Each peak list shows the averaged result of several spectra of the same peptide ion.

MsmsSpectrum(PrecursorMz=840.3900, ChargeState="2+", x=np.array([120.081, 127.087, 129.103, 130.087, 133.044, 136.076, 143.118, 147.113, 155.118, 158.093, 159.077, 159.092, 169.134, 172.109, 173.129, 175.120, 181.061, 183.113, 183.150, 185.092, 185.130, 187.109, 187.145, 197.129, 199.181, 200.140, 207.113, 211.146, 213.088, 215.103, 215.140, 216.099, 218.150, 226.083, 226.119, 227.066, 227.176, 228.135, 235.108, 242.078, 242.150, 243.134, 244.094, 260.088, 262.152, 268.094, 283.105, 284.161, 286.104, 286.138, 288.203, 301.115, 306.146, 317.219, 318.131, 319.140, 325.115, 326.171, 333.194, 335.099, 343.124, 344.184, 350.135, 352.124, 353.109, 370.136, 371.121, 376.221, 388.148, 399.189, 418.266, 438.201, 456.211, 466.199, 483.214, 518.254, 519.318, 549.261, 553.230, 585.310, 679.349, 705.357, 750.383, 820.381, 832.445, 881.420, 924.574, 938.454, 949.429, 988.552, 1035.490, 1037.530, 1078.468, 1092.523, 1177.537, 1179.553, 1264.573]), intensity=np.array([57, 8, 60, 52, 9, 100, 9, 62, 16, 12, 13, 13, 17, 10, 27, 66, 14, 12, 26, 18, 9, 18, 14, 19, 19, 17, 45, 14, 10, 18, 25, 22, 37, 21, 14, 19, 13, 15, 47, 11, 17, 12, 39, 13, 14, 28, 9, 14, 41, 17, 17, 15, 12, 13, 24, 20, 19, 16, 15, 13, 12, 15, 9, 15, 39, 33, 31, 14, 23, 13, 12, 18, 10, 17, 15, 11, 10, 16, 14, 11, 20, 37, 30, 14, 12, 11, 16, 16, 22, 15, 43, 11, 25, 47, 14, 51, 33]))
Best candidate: QDGSLSGPGMAC(+57.02)TTVAK
Reliability: 99%
Theoretical neutral mass: 1678.7655 Da
Matched intensity: 35%
Bonds covered: 15 of 16
Marked peaks: y1-H2O (129.103), y1-NH3 (130.087), imm(C(cam)) (133.044), y1 (147.113), y2-H2O (200.140), a2 (216.099), y2 (218.150), b2-H2O (226.083), b2-NH3 (227.066), int(DGS-H2O) (242.078), b2 (244.094), int(DGS) (260.088), b3-H2O (283.105), b3 (301.115), y3 (317.219), b4-H2O (370.136), b4-NH3 (371.121), b4 (388.148), y4 (418.266), b5-H2O (483.214), y10^2 (518.254), y5 (519.318), y6 (679.349), y7 (750.383), y8 (881.420), y9 (938.454), y10 (1035.490), y11 (1092.523), y12 (1179.553)

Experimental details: The sample is from Escherichia coli. Fragmentation | HCD.